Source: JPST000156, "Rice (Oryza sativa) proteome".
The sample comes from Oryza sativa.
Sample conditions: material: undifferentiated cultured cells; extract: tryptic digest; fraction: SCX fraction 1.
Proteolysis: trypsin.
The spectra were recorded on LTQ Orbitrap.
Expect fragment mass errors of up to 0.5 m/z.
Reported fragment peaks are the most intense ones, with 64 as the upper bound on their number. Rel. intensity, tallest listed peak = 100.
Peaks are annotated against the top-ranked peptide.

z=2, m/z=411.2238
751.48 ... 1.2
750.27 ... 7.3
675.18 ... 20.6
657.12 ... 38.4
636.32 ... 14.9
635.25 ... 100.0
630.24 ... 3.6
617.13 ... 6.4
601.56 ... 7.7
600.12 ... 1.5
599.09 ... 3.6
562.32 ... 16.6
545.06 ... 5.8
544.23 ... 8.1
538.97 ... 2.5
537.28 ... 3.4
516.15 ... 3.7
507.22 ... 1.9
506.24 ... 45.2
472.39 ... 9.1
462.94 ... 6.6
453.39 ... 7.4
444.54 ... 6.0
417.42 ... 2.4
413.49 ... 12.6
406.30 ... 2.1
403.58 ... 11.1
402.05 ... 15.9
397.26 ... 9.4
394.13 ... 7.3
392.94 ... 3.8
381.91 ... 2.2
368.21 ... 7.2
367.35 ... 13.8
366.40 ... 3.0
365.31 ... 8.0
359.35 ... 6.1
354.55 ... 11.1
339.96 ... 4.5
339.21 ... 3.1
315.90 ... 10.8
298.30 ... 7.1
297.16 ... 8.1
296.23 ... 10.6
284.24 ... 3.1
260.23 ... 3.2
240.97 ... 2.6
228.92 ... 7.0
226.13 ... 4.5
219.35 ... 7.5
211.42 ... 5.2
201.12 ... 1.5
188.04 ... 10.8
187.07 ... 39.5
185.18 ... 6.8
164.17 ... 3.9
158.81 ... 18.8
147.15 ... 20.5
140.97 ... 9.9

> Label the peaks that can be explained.
147.15 (y1 +K) | 260.23 (y2 +I) | 359.35 (y3 +V) | 506.24 (y4 +F) | 635.25 (y5 +E) | 750.27 (y6 +D) | 187.07 (b2 +AD) | 315.90 (b3 +E) | 562.32 (b5 +FV) | 675.18 (b6 +I) | 544.23 (b5-H2O) | 657.12 (b6-H2O) | 158.81 (a2) | 402.05 (parent-H2O 2+) | 507.22 (y4 iso1) | 636.32 (y5 iso1)

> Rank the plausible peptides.
* ADEFVIK: 99%

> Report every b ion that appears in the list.
b2, b3, b5 and b6.

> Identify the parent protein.
Protein disulfide isomerase-like 2-1 (PDIL2-1, Q75M08), residues 351 to 357.